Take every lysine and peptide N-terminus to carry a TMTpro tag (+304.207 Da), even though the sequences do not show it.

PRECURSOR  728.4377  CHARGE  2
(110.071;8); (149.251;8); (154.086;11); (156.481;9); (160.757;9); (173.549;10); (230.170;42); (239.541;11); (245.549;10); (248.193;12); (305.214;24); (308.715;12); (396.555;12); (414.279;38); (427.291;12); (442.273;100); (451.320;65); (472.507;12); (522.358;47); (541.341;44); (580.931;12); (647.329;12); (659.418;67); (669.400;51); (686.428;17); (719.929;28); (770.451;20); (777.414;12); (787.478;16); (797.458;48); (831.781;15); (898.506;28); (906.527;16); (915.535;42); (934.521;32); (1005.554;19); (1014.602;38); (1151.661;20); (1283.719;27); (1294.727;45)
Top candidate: HVQQHAK
Probability correct: 99%
Other candidates: none in contention
PTMs: only the fixed ones | Matched intensity: 69% | From protein: Catechol O-methyltransferase (Comt, O88587) | Organism: Mus musculus | Order not fixed by the main ion series: none
Peak labels: y1 451.32; y2 522.36; y3 659.42; y4 787.48; y5 915.54; y6 1014.60; b1 442.27; b2 541.34; b3 669.40; b4 797.46; b5 934.52; b6 1005.55; y4-NH3 770.45; y5-NH3 898.51; a1 414.28; a5 906.53; prec-NH3²⁺ 719.93; immonium H 110.07; whole tag 305.21

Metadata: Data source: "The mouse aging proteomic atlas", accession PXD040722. Source organism: Mus musculus. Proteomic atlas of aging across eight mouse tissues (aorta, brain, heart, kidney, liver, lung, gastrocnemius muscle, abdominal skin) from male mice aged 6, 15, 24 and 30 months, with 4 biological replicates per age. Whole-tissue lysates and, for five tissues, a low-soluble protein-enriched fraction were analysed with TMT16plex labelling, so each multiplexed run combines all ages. The sample: strain: C57BL/6J; genotype: wild type; mixed in run: ages 6, 15, 24 and 30 months. enzyme=trypsin. The spectra were recorded on Orbitrap Fusion Lumos.